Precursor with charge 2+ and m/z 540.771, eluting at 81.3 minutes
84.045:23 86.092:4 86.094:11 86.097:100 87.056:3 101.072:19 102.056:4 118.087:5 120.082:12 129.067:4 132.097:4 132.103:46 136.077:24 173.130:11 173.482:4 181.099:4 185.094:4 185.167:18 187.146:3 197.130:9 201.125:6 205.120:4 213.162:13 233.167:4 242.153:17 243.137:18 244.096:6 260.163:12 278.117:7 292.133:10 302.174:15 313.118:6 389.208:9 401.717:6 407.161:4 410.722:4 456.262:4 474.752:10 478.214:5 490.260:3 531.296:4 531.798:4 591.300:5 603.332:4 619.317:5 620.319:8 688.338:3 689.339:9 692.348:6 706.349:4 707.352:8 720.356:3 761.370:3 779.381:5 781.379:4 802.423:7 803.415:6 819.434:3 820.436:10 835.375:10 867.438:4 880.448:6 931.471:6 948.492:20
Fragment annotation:
- 86.097: immonium L/I
- 136.077: immonium Y
- 84.045: immonium Q-NH3
- 101.072: immonium Q
- 302.174: y3
- 292.133: b2
- 389.208: y4
- 692.348: b5
- 118.087: y1
- 478.214: b3
- 591.300: b4
- 779.381: b6
- 205.120: y2
- 490.260: y5
- 761.370: b6-H2O
Interpretation: YQWITSPSV (prob. 99%)
Modified residues: none; Monoisotopic mass: 1079.5288 Da; Explained intensity: 38%; Backbone bonds with an ion: 7 of 8; From protein: Centrosomal protein of 78 kDa (CEP78, Q5JTW2); Organism: Homo sapiens; Observed mass: 1079.527 Da; Residues the ladder does not order: Y1-Q2

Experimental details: Biological source: Homo sapiens. Recorded for this sample: run type: fraction series; strain: SK-N-MC expressing HLA-A*02:01; material: cells; health: Ewing sarcoma; treatment: interferon gamma; dose: 100 IU/mL; time: 24 h; extract: HLA class I peptides (bb7.2 immunoprecipitation); fraction: 2. Which protease was used? None; the peptides were measured undigested. The peptide ions were fragmented by HCD; the mass spectrometer was Orbitrap Fusion.